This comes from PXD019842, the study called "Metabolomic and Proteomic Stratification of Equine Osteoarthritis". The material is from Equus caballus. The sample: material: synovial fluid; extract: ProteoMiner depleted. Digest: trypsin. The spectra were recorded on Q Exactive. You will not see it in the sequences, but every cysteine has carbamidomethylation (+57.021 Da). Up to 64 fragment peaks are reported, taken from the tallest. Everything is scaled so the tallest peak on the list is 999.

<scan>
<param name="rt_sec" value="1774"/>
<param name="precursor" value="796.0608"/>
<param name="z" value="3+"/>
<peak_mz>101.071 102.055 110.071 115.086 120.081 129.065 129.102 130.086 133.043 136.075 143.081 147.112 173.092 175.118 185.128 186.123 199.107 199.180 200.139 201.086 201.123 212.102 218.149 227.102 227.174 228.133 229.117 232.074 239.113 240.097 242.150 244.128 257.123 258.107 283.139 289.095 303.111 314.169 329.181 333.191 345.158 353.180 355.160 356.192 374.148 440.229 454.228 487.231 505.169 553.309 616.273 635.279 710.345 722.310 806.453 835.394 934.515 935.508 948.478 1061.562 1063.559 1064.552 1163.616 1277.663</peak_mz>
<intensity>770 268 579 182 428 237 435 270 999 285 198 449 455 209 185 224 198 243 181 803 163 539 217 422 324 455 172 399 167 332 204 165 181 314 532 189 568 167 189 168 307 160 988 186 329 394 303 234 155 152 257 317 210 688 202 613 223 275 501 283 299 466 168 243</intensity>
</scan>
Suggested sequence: AACALEPEQVQQLLLSCQEAK
Estimated confidence: very high
Elemental formula: C100H168N28O35S2
Theoretical neutral mass: 2385.1668 Da
Error: -2.6 ppm
Matched intensity: 49%
Bonds covered: 12 of 20
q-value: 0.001
Precursor neutral mass: 2385.161 Da
Marked peaks: imm C(cam) 133.043; internal PEQ 355.160; imm Q 101.071; y6 722.310; y7 835.394; b3 303.111; y8 948.478; y1 147.112; y1-H2O 129.102; b4 374.148; y5 635.279; internal CAL 345.158; internal PEQV 454.228; y9 1061.562; y1-NH3 130.086; imm E 102.055; b6 616.273; b5 487.231; y2 218.149; internal PEQVQQ 710.345; b2 143.081; y3-H2O 329.181; internal QVQ 356.192; a2 115.086; y2-H2O 200.139; internal ALE 314.169; y2-NH3 201.123; internal SCQE 505.169